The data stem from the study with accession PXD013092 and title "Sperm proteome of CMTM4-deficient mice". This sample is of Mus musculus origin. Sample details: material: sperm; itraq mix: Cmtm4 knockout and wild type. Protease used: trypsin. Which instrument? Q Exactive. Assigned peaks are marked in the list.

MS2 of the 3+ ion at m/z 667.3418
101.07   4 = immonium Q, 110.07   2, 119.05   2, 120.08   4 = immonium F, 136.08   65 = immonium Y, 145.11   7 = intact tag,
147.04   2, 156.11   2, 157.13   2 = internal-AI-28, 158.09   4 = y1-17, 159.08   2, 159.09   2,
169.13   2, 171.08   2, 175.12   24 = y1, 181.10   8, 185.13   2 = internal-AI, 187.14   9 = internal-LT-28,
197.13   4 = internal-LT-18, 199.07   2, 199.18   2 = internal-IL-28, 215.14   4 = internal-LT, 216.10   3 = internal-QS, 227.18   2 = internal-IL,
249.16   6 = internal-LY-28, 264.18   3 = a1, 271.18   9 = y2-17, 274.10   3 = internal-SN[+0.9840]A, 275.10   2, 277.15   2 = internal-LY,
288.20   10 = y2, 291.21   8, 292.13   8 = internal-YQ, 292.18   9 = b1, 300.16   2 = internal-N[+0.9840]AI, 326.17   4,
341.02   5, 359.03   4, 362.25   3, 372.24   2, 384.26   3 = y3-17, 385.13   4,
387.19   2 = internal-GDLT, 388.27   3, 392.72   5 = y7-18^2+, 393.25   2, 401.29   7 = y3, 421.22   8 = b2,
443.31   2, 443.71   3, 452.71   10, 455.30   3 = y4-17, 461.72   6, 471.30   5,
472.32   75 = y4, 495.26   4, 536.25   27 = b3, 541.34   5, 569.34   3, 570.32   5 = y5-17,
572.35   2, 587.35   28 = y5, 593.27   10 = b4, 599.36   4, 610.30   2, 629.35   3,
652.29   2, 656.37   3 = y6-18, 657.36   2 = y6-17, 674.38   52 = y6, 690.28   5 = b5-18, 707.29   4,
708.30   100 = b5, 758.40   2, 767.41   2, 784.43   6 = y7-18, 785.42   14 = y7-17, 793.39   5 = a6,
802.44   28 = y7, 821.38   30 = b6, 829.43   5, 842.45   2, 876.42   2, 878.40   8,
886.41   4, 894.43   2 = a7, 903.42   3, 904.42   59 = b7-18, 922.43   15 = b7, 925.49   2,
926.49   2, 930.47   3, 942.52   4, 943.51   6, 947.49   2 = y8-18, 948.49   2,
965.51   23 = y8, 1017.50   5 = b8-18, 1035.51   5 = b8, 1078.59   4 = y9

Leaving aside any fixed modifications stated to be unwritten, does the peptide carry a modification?
Affirmative: an iTRAQ 4-plex tag on the N-terminus and deamidation on N12.

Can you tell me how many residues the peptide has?
It contains 16 residues.

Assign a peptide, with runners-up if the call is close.
[+144.1021]-FEDGDLTLYQSN[+0.9840]AILR (99%)

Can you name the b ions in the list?
b1, b2, b3, b4, b5, b6, b7 and b8.

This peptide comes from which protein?
Glutathione S-transferase P 2 (Gstp2, P46425), residues 56 to 71; the same sequence is also encoded elsewhere (other genes: 1).